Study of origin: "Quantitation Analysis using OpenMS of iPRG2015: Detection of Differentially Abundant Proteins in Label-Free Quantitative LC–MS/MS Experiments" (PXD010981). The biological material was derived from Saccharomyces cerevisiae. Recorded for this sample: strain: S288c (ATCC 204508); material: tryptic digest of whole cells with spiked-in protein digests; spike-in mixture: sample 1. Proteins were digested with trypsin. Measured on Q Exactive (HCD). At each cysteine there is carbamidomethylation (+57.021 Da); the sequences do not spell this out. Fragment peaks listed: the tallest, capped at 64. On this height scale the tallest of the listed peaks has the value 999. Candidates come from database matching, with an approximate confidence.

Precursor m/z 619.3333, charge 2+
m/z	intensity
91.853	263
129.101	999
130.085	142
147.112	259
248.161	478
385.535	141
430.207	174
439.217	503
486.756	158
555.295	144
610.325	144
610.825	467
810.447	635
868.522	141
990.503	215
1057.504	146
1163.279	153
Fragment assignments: 147.112 y1 +K, 248.161 y2 +T, 810.447 y7, 555.295 y10++ +ANN, 439.217 b8++, 990.503 b9 +I, 129.101 y1-H2O, 130.085 y1-NH3, 430.207 b8-H2O++, 486.756 b9-H2O++, 610.325 parent-H2O++, 610.825 parent-NH3++
Peptide call: KANNPQHSITK, confident, 99%
Calculated mass: 1236.6575 Da
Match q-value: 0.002
From protein: NADPH dehydrogenase 2 (OYE2, Q03558)
Species: Saccharomyces cerevisiae
Stretches of unproven order: A2-N4, P5-S8